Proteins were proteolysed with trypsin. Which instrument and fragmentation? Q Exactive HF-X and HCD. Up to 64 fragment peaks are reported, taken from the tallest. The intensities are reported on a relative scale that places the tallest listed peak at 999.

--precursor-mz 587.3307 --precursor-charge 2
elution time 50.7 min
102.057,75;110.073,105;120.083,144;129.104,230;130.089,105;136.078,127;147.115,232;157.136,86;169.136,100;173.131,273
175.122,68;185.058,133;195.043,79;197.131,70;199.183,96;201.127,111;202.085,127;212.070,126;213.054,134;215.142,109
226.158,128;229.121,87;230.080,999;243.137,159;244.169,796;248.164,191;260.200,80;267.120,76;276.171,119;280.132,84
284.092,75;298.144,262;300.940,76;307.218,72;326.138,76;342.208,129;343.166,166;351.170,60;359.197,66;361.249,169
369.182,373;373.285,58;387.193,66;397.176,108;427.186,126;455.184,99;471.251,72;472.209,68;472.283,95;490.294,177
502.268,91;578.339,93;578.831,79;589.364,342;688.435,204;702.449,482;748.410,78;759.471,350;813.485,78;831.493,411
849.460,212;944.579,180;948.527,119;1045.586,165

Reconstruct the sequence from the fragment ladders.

Precursor m/z = 587.3307, charge = 2+, neutral mass = 1172.647 Da.

Start at 19.018 (water plus a proton) and follow the y series from the C-terminus:
y1 147.115: +128.097 = K
y2 248.164: +101.049 = T
y3 361.249: +113.085 = L/I
y4 490.294: +129.045 = E
y5 589.364: +99.070 = V
y6 702.449: +113.085 = L/I
y7 831.493: +129.044 = E
y8 944.579: +113.086 = L/I
Taking the last y ion from MH+ leaves 229.08 = perhaps D + N (order unknown)

The b series goes from the N-terminus, and its starting value is a proton (1.007):
b2 230.080: +229.073 = perhaps D + N (order unknown)
b3 343.166: +113.086 = L/I
b4 472.209: +129.043 = E

Reading, N- to C-terminus: [229.073 Da]LELVELTK (unresolved stretches are given as masses). Leu and Ile weigh the same, so both are written L.

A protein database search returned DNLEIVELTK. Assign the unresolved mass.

229.073 Da is DN, whose residues add up to 229.070.
Calculated mass 1172.629 Da; observed 1172.647 Da.

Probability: 99%
Fragment ions: 102.057: immonium E | 129.104: y1-18 | 130.089: y1-17 | 147.115: y1 | 197.131: internal LT-18 | 201.127: internal VE-28 | 202.085: a2 | 212.070: b2-18 | 213.054: b2-17 | 215.142: internal LT | 229.121: internal VE | 230.080: b2 | 243.137: internal LE | 248.164: y2 | 326.138: b3-17 | 342.208: internal EIV | 343.166: b3 | 361.249: y3 | 455.184: b4-17 | 471.251: internal EIVE | 472.209: b4 | 472.283: y4-18 | 490.294: y4 | 589.364: y5 | 702.449: y6 | 813.485: y7-18 | 831.493: y7 | 944.579: y8